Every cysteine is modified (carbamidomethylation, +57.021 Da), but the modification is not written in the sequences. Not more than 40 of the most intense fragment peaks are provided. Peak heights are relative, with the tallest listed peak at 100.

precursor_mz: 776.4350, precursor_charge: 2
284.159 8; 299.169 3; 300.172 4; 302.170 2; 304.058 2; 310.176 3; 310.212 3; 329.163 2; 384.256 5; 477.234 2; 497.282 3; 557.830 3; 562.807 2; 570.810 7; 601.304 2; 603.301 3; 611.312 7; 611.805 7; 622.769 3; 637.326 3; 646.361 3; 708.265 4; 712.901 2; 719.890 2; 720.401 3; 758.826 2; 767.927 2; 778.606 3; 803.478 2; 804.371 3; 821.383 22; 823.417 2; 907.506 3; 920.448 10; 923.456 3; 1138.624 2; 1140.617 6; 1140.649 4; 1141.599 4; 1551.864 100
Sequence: IQGIPHLRPTEYK, 90%
Formula: C71H114N20O19
Theoretical neutral mass: 1550.8569 Da
Explained intensity: 50%
Precursor neutral mass: 1550.855 Da
Peak labels: {"y2": 310.18, "y5": 637.33, "y9": 1140.62, "y9++": 570.81, "y12++": 719.89, "b3": 299.17, "b6": 646.36, "precursor-NH3++": 767.93, "precursor": 1551.86}

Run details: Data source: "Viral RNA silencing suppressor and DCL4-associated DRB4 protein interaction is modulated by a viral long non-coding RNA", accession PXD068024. This sample is of Nicotiana benthamiana origin. Experimental condition: material: leaf; treatment: TurboID-EYFP-p14 (bait); extract: streptavidin enrichment of biotinylated proteins; dose: 200 µM biotin; time: 40 h post-infiltration plus 6 h biotin; method: timsTOF Pro 2, DDA. The digesting enzyme was trypsin.